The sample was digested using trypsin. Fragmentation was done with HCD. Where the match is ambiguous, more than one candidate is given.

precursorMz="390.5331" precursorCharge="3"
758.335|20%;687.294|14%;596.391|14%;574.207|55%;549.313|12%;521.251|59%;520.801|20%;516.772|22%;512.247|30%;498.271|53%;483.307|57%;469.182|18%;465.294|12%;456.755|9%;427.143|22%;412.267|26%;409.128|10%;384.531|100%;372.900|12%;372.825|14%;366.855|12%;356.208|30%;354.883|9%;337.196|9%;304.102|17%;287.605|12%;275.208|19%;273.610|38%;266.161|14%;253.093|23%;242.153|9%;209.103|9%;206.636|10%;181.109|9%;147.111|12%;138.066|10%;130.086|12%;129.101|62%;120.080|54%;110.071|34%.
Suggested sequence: HDC[Propionamide]FLAHKK
P(correct): 0.90
Alternatives: none
Chemical formula: C52H80N16O13S; Mass error: -3.1 ppm; Intensity explained: 68%; Bonds covered: 8 of 8; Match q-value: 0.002; Order not shown by the fragments: none
Fragment assignments: imm. H 110.071; imm. F 120.080; y1-18 129.101; y1-17 130.086; y1 147.111; internal-AH-28 181.109; y3^2 206.636; internal-AH 209.103; y4^2 242.153; b2 253.093; internal-HK 266.161; y2 275.208; b4^2 287.605; internal-AHK 337.196; precursor-18^3 384.531; b3-18 409.128; y3 412.267; b3 427.143; y4-18 465.294; y4 483.307; b8^2 512.247; y8^2 516.772; b4 574.207; y5 596.391; b5 687.294; b6 758.335